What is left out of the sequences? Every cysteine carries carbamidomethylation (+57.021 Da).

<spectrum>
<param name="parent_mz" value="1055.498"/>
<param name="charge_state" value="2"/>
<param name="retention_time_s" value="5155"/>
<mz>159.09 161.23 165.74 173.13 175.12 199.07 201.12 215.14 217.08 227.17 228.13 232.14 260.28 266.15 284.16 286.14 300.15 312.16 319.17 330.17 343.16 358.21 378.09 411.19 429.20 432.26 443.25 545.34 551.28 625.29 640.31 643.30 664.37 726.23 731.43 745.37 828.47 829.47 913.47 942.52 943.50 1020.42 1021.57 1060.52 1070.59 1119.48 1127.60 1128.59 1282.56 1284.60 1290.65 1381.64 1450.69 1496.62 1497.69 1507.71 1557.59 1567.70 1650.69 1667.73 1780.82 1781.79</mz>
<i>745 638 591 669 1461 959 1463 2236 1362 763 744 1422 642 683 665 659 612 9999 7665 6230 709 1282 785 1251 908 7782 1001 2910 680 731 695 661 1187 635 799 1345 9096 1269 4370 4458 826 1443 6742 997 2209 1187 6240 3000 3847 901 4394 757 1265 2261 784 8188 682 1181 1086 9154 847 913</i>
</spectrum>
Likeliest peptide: DTLICGCYGQNPWLLSGR [99%]
Modified residues: only the fixed ones | Chemical formula: C91H140N26O28S2 | Monoisotopic mass: 2108.9772 Da | Share of listed intensity explained: 65% | Bond coverage: 15 of 17 | Measured neutral mass: 2108.981 Da | Order not shown by the fragments: D1-T2, G9-Q10
Fragment ions: 175.12 (y1), 232.14 (y2), 319.17 (y3), 432.26 (y4), 545.34 (y5), 731.43 (y6), 828.47 (y7), 942.52 (y8), 1127.60 (y10), 1290.65 (y11), 1450.69 (y12), 1507.71 (y13), 1667.73 (y14), 1780.82 (y15), 217.08 (b2), 330.17 (b3), 443.25 (b4), 199.07 (b2-H2O), 312.16 (b3-H2O), 173.13 (internal-LS-CO), 201.12 (internal-LS), 215.14 (internal-TL), 227.17 (internal-LI), 378.09 (internal-CGC), 159.09 (imm W)

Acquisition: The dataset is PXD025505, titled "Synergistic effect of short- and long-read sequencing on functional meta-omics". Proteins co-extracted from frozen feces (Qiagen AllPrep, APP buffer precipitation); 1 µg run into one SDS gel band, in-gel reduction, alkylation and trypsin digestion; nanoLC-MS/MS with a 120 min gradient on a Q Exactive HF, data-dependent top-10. Recorded for this sample: organism: human gut metagenome; material: feces; clinical group: healthy; extract: protein fraction from sequential DNA/RNA/protein extraction, in-gel tryptic digest. Proteins were proteolysed with trypsin. Which instrument? Q Exactive HF.